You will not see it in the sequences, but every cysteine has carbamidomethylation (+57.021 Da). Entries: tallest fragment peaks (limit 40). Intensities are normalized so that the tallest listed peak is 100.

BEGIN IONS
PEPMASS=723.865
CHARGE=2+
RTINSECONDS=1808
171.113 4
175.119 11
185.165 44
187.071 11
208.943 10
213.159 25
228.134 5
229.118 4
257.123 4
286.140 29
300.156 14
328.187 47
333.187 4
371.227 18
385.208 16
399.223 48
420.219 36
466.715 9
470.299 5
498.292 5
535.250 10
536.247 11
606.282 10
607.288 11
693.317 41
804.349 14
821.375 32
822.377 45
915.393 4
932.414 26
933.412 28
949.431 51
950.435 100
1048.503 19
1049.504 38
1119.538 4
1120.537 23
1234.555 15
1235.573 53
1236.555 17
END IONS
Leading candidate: VLDAVQQSADSGTR
How sure: 99%
Could also be: n/a
Molecular formula: C58H99N19O24 | Matched intensity: 63% | Bonds covered: 11 of 13 | Protein match: Oxidoreductase (RAM_47140, A0A9R0UGC0) | Protein's organism: Amycolatopsis mediterranei | Observed mass: 1445.715 Da
Interpreted peaks: AV internal (171.11); y1 (175.12); a2 (185.17); DA internal (187.07); b2 (213.16); VQ internal (228.13); LD internal (229.12); QQ internal (257.12); DAV internal (286.14); LDA internal (300.16); b3 (328.19); y3 (333.19); a4 (371.23); b4 (399.22); y4 (420.22); a5 (470.30); b5 (498.29); y5 (535.25); y6 (606.28); y7 (693.32); y8-NH3 (804.35); y8 (821.38); y9-NH3 (932.41); y9-NH3 13C (933.41); y9 (949.43); y10 (1048.50); y11 (1119.54); y12 (1234.56)

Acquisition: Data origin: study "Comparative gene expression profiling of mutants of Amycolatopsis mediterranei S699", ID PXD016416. This one is from Amycolatopsis mediterranei S699. Experimental condition: material: cells. Protease: trypsin. The data come from Q Exactive.